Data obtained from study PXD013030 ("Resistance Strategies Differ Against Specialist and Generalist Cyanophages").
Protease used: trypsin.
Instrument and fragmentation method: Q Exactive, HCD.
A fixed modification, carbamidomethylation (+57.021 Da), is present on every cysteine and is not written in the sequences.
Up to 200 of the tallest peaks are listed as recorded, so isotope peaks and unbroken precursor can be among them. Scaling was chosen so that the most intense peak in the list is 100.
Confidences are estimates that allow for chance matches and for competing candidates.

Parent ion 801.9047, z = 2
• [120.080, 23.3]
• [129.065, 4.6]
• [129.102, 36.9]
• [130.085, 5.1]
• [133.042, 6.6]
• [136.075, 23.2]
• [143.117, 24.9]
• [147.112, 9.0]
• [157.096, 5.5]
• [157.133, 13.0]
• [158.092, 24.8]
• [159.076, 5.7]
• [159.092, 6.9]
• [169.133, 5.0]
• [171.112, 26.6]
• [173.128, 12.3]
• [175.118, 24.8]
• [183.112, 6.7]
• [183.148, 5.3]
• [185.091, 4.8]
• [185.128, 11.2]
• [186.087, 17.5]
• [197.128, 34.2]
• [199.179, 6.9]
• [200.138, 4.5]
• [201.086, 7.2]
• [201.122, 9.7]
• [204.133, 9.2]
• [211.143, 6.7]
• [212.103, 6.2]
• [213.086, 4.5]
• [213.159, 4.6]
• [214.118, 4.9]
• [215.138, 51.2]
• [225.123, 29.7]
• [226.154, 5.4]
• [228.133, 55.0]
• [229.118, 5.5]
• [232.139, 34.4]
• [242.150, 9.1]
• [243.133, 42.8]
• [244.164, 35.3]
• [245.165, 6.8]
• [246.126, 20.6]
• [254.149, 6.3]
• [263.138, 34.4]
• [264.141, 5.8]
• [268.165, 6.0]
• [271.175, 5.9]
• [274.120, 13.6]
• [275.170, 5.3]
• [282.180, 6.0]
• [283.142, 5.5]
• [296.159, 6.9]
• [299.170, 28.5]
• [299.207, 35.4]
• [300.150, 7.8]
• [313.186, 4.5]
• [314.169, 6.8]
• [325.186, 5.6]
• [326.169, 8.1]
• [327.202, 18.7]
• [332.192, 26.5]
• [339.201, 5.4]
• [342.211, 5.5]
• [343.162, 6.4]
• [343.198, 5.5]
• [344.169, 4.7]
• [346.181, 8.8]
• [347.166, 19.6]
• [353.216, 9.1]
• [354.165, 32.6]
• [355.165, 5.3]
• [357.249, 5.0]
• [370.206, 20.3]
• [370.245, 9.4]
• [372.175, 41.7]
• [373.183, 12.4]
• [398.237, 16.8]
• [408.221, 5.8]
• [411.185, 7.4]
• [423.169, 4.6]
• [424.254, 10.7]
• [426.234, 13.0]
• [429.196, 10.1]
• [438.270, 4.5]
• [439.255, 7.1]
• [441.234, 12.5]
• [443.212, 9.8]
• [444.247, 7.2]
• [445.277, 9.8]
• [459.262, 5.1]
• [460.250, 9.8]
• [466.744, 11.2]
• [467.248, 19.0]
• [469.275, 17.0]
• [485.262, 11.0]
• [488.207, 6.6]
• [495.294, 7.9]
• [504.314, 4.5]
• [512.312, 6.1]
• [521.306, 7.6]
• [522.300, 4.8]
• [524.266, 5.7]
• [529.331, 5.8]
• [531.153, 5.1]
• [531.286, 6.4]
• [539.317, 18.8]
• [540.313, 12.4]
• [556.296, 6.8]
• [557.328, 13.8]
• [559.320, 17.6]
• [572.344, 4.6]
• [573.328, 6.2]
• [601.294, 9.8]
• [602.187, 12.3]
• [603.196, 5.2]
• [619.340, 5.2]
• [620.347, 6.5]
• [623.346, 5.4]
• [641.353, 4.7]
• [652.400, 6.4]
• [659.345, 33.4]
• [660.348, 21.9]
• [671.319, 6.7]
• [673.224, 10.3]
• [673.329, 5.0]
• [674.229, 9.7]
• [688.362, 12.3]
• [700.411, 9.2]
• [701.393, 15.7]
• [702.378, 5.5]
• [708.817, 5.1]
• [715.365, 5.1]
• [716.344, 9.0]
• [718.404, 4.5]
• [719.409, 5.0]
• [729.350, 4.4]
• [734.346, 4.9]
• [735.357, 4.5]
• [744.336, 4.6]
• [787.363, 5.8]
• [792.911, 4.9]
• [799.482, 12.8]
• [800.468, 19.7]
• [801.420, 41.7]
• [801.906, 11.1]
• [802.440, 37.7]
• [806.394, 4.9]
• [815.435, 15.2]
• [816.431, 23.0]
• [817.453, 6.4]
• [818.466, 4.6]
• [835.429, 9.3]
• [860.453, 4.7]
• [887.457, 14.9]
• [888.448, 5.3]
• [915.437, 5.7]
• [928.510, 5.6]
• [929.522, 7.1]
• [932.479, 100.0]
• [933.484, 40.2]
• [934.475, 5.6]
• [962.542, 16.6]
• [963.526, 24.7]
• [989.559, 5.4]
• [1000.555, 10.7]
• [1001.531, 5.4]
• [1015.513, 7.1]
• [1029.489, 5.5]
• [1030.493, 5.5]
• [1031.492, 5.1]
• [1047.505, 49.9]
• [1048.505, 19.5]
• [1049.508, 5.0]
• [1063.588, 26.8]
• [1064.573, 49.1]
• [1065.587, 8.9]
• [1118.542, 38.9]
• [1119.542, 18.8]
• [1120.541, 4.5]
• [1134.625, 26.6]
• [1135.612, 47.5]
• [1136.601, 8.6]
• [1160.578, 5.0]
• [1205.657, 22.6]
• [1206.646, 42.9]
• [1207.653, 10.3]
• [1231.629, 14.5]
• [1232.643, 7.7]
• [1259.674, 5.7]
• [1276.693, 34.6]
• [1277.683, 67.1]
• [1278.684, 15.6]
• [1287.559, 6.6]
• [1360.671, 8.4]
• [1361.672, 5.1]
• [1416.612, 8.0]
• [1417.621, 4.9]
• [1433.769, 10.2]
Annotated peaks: none made
Rank 1: unidentified
Neutral mass: 1601.795 Da